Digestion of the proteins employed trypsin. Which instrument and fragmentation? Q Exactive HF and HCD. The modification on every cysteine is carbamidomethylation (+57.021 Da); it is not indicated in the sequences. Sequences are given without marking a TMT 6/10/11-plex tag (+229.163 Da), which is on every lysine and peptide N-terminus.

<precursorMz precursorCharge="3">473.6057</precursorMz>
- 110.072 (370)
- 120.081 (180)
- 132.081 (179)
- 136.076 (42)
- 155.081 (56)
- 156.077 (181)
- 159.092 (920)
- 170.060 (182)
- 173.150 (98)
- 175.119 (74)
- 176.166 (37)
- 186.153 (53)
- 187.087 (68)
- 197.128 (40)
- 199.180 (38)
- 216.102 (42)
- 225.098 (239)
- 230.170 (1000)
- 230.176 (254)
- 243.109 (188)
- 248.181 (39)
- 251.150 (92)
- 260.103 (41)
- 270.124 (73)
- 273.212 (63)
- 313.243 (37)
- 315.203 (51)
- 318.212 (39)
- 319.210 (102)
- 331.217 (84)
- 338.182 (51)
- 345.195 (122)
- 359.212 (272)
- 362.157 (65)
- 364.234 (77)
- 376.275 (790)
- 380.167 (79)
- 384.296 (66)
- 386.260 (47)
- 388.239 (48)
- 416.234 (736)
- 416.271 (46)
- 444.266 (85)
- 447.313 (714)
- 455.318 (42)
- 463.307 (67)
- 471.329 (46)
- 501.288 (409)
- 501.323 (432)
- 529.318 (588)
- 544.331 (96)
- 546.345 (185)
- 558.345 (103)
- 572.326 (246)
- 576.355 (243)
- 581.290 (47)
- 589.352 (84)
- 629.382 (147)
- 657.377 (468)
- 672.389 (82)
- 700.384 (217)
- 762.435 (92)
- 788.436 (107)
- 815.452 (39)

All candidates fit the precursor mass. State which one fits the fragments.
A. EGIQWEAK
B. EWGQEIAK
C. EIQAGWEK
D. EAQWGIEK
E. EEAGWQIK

A, sequence EGIQWEAK.

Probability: 99%
Assignments:
m/z 376.275: y1
m/z 447.313: y2
m/z 576.355: y3
m/z 762.435: y4
m/z 359.212: b1
m/z 416.234: b2
m/z 529.318: b3
m/z 657.377: b4
m/z 558.345: y3-H2O
m/z 331.217: a1
m/z 388.239: a2
m/z 501.323: a3
m/z 629.382: a4
m/z 159.092: imm(W)
m/z 230.170: intact tag